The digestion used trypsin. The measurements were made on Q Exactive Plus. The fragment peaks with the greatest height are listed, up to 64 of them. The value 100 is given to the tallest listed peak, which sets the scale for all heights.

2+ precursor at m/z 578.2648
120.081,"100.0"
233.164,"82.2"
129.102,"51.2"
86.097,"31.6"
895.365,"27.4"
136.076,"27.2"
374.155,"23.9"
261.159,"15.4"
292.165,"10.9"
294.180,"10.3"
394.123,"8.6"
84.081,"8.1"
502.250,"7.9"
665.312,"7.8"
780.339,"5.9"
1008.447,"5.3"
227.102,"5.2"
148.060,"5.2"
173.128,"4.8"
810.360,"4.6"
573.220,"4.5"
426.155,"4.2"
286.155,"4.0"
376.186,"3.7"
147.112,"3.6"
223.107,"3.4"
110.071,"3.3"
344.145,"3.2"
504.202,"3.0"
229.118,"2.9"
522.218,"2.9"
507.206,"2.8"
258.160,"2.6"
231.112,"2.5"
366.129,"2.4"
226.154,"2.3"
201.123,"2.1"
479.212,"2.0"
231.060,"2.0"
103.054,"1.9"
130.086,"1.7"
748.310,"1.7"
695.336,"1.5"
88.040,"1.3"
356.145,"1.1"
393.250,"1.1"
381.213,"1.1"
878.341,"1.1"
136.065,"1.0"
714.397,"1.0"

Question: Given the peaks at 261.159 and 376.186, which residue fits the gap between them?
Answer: Peak-to-peak difference 115.027; matches aspartate (D), residue mass 115.027.

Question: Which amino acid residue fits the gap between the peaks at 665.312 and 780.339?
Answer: The interval measures 115.027 and matches aspartate (D), residue mass 115.027.

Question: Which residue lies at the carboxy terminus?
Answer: Glutamate, E.

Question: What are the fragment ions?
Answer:
- 84.081: imm K-NH3
- 86.097: imm L/I
- 88.040: imm D
- 120.081: imm F
- 136.076: imm Y
- 148.060: y1
- 201.123: LD-CO internal
- 226.154: KP internal
- 227.102: PE internal
- 229.118: LD internal
- 231.060: DD internal
- 233.164: a2
- 261.159: b2
- 292.165: YK internal
- 344.145: LDD internal
- 356.145: y3-H2O
- 374.155: y3
- 376.186: b3
- 394.123: DDY internal
- 502.250: y4
- 507.206: LDDY internal
- 522.218: DDYK internal
- 665.312: y5
- 780.339: y6
- 878.341: y7-NH3
- 895.365: y7
- 1008.447: y8

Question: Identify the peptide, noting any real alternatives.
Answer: FLDDYKPEE, confident, 99%

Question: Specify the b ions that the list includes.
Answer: b2 and b3.

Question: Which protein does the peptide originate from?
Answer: Asparagine synthetase [glutamine-hydrolyzing] (NEZAVI_LOCUS5602, A0A9P0EAP7), residues 557 to 565.